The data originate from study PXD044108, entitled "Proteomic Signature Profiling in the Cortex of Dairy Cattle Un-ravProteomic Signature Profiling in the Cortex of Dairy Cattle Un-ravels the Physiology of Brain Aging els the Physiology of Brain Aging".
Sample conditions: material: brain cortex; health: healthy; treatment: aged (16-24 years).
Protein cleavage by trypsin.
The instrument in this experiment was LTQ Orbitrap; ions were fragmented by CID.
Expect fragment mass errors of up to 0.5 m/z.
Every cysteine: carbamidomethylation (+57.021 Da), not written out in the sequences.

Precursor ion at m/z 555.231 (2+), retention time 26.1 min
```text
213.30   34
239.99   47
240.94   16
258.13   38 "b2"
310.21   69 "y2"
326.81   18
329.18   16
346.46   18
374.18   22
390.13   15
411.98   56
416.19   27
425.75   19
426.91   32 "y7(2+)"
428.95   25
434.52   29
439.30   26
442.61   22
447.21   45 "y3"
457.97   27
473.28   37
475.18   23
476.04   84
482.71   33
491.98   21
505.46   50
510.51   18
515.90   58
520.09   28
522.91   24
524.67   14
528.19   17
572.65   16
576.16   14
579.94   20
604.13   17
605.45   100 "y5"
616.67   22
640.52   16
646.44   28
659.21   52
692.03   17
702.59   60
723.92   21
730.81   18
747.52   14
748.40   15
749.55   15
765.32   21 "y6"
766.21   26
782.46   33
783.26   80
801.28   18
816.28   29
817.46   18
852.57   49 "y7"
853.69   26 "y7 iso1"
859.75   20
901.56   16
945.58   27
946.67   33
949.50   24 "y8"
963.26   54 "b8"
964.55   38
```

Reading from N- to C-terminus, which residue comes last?
Lysine, i.e. K.

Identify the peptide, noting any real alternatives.
CPSCGTHYK (99%)

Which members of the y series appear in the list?
y2, y3, y5, y6, y7 and y8.

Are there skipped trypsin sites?
No site was missed.

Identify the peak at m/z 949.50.
The peak at m/z 949.50 is y8: the last 8 residues (PSCGTHYK), charge 1+.

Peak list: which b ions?
b2 and b8.